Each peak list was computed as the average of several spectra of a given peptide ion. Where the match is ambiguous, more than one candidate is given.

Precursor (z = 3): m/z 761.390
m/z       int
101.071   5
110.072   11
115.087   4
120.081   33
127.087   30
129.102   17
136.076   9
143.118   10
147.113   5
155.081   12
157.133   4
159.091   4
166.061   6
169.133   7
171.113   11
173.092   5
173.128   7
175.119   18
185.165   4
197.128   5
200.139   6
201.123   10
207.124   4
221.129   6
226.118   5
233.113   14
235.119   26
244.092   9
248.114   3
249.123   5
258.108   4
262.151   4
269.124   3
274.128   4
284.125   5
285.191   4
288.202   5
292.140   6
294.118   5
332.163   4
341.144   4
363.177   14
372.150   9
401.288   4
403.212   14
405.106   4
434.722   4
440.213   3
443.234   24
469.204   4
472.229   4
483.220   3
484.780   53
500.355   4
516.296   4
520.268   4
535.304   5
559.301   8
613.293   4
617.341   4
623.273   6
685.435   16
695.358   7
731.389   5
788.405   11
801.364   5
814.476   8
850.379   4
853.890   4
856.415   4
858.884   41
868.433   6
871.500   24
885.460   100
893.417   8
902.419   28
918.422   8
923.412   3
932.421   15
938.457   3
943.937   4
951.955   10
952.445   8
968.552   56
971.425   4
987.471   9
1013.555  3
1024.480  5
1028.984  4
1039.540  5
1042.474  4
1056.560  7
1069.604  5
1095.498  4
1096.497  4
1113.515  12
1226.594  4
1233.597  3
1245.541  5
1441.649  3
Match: AGDQIQSGVDAAIK(carb)PGNTLPMR
ID confidence: 0.99
Close rivals: -
Mods: carbamylation on K14
Matched intensity: 28%
Marked peaks: 101.07 (a2), 175.12 (y1), 244.09 (b3), 258.11 (int DAA), 269.12 (int PGN), 372.15 (b4), 403.21 (y3), 434.72 (y8-NH3++), 443.23 (y8++), 516.30 (y4), 520.27 (y9-NH3++), 613.29 (b6), 617.34 (y5), 731.39 (y6), 788.41 (y7), 856.42 (b9), 868.43 (y8-NH3), 885.46 (y8), 1024.48 (b11-H2O), 1039.54 (y9-NH3), 1042.47 (b11), 1056.56 (y9), 1095.50 (b12-H2O), 1096.50 (b12-NH3), 1113.52 (b12), 1226.59 (b13)

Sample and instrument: The sample was prepared from Escherichia coli. Dissociation method: HCD.